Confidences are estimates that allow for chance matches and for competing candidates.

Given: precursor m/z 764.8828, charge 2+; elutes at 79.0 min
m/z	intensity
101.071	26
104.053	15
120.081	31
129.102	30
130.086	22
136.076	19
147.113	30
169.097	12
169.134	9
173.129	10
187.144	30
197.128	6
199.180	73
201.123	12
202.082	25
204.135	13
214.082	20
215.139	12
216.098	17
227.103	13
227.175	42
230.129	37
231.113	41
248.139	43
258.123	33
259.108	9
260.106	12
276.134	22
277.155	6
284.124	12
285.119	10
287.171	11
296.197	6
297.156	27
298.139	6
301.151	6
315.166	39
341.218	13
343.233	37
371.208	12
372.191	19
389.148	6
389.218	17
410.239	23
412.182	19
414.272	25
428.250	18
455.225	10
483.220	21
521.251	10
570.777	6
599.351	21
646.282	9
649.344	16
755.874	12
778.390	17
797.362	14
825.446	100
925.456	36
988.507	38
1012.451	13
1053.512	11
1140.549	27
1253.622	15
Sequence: QFLSQFEMQSRK (prob. 99%)
Modified residues: none
Elemental formula: C67H105N19O20S
Monoisotopic mass: 1527.7504 Da
Precursor error: +0.4 ppm
Bond coverage: 7 of 11
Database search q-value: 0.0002
Source protein: Cleavage and polyadenylation specificity factor subunit 6 (Cpsf6, Q6NVF9)
Location: 162-173
Observed mass: 1527.751 Da
Order not shown by the fragments: Q1-F2, M8-R11
Ion assignments: {"a(1)": 101.071, "immonium M": 104.053, "immonium F": 120.081, "y(1)-H2O": 129.102, "y(1)-NH3": 130.086, "y(1)": 147.113, "a(2)": 248.139, "b(2)-H2O": 258.123, "b(2)-NH3": 259.108, "b(2)": 276.134, "b(3)-H2O": 371.208, "b(3)-NH3": 372.191, "internal-EMQ": 389.148, "b(3)": 389.218, "y(9)^2": 570.777, "y(5)": 649.344, "prec-H2O^2": 755.874, "y(6)": 778.390, "y(7)": 925.456, "y(8)": 1053.512, "y(9)": 1140.549, "y(10)": 1253.622}
Further peaks fit a co-eluting peptide: LINSLYPEGQAPVK, charge 2, m/z 764.92; its peaks: b(2) 227.175, b(3) 341.218, y(3) 343.233, y(4) 414.272, b(4) 428.250, y(6) 599.351, y(8) 825.446, y(9) 988.507

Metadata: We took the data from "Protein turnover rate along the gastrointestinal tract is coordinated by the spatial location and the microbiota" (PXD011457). The biological material was derived from Mus musculus. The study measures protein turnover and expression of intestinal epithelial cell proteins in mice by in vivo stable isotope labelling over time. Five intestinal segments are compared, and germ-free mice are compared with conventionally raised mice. The sample: fraction: SAX fraction pH 11. Cleaved with trypsin. The spectra were recorded with HCD fragmentation.